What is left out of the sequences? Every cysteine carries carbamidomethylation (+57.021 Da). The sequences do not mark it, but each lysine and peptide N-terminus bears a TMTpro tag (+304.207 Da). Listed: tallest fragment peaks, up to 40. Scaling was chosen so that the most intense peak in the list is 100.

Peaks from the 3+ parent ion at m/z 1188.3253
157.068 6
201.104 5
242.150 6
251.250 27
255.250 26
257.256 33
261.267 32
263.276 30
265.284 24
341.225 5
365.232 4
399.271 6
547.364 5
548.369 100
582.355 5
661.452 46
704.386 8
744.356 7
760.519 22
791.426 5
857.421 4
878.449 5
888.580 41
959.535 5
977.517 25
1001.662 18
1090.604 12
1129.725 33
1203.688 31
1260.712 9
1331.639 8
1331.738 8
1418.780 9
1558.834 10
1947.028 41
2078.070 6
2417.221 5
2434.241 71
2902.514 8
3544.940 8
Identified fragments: internal QL = 242.150, y2 = 548.369, y3 = 661.452, b4 = 704.386, y4 = 760.519, b5 = 791.426, b6 = 878.449, y5 = 888.580, b7 = 977.517, y6 = 1001.662, b8 = 1090.604, y8 = 1129.725, b9 = 1203.688, b10 = 1260.712, b11 = 1331.738, b12 = 1418.780, b14-H2O = 1558.834, b17 = 1947.028, b18 = 2078.070, b21-NH3 = 2417.221, b21 = 2434.241, b26 = 2902.514
Best match: NEGVSSVLLGASSAEQLMENIGAIQVLPK
Estimated confidence: 0.99
Calculated monoisotopic mass: 3561.9573 Da | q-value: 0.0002 | Stretches of unproven order: N1-V4, S13-L17, E19-I21, G22-A23, P28-K29

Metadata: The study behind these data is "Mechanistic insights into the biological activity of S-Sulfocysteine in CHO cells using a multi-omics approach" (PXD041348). The sample derives from Cricetulus griseus. The sample: run type: fraction series; strain: CHO-K1 GS; material: cells; extract: tryptic peptides, high pH reversed-phase fraction; fraction: fraction 4. Enzyme: trypsin. The mass spectrometer was timsTOF Pro.